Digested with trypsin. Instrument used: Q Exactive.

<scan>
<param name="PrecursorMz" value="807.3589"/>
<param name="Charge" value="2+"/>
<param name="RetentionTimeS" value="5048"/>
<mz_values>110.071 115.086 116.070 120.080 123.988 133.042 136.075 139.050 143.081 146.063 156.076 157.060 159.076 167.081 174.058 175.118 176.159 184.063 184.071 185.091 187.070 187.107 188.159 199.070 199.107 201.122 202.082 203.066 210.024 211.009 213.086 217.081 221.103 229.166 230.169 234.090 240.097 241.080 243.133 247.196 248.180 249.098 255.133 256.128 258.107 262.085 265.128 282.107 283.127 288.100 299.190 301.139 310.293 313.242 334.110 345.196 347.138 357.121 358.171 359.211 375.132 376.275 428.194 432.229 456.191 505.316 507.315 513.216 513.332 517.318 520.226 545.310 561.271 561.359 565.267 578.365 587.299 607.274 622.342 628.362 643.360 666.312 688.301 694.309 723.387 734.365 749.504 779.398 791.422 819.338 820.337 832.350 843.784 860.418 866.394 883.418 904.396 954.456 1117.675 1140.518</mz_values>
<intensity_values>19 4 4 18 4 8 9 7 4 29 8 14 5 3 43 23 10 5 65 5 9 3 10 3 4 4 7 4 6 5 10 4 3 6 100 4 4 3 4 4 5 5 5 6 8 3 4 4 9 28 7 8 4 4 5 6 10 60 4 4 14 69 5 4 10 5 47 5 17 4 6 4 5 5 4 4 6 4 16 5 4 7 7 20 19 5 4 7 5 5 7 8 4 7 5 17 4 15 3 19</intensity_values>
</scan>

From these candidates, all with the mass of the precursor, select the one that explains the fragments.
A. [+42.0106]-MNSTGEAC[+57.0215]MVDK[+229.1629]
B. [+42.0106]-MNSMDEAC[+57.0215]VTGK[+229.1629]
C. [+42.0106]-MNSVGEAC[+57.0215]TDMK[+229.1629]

Result: C, [+42.0106]-MNSVGEAC[+57.0215]TDMK[+229.1629]. Totals of matched b and y ions: 4 for A, 4 for B and 10 for C.

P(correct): 99%
Explained peaks: 376.275 -> y1; 507.315 -> y2; 622.342 -> y3; 723.387 -> y4; 883.418 -> y5; 954.456 -> y6; 1140.518 -> y8; 174.058 -> b1; 288.100 -> b2; 375.132 -> b3; 866.394 -> y5-17; 357.121 -> b3-18; 456.191 -> b4-18; 513.216 -> b5-18; 146.063 -> a1; 347.138 -> a3; 240.097 -> internal-GEA-18; 258.107 -> internal-GEA; 358.171 -> internal-NSVG; 133.042 -> imm C(cam); 230.169 -> tag ion